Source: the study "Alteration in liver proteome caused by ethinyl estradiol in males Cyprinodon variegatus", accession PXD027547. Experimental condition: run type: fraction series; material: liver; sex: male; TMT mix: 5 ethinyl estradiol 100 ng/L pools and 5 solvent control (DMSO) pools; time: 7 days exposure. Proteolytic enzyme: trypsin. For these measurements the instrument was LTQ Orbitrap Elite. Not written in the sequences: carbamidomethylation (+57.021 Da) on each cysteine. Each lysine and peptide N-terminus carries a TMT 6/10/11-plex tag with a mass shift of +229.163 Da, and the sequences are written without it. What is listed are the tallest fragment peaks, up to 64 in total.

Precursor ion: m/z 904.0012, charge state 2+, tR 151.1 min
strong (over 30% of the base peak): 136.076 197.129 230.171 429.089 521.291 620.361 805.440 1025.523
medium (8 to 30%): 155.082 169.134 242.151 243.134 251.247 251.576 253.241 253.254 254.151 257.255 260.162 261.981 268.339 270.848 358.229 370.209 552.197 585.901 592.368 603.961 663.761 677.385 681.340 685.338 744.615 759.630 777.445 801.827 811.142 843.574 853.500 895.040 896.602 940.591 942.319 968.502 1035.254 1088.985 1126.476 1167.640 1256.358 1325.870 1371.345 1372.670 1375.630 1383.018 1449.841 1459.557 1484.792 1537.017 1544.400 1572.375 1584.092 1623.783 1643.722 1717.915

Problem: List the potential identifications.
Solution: QYVGQYGPVVVQQL (99%)

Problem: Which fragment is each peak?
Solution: immonium Y 136.08, whole tag 230.17, y2-H2O 242.15, y2-NH3 243.13, internal GPV 254.15, y2 260.16, b1 358.23, y3-H2O 370.21, b2 521.29, a3 592.37, b3 620.36, b4 677.39, a5 777.45, b5 805.44, b6 968.50, b7 1025.52

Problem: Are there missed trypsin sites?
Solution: Count: 0.

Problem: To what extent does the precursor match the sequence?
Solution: Calculated m/z 904.0012 implies an error of 0.0 ppm.